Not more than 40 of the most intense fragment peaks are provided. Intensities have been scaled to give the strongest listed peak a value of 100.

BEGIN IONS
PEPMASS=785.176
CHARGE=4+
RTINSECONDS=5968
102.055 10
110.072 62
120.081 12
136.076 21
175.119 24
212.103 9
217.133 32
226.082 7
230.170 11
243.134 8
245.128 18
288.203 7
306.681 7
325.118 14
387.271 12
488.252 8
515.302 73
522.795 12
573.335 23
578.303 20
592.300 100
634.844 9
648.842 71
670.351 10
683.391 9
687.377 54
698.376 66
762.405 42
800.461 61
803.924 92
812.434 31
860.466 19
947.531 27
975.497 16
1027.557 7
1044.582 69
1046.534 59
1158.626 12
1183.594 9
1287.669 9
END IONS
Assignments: 102.055: imm(E) | 110.072: imm(H) | 120.081: imm(F) | 136.076: imm(Y) | 175.119: y1+ | 212.103: int. NP | 217.133: int. PF-CO | 230.170: intact tag | 243.134: int. IE | 245.128: int. PF | 288.203: y2+ | 387.271: y3+ | 515.302: b3+ | 522.795: y9++ | 573.335: y5+ | 592.300: b9++ | 648.842: b10++ | 670.351: y6-NH3+ | 683.391: b5+ | 687.377: y6+ | 698.376: b11++ | 762.405: b12++ | 800.461: y7+ | 803.924: b13-H2O++ | 812.434: b6+ | 860.466: b14-H2O++ | 947.531: y8+ | 975.497: b7+ | 1027.557: y9-NH3+ | 1044.582: y9+ | 1046.534: b8+ | 1158.626: y10+ | 1183.594: b9+ | 1287.669: y11+
Peptide: (tmt)-LGDPAEYAHLVQTIIENPFLNGEVIR - 0.99
Monoisotopic mass: 3136.6760 Da; Intensity explained: 94%; Backbone bonds with an ion: 19 of 25; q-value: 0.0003; Measured neutral mass: 3136.675 Da; Residues the ladder does not order: L1-D3, P4-A5, T13-I15, G22-E23

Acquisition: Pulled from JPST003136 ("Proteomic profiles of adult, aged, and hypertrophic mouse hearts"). Source organism: Mus musculus. Conditions of this sample: strain: C57BL/6J; material: heart left ventricle. Digestion protease: trypsin. Instrument: Q Exactive (fragmentation by HCD).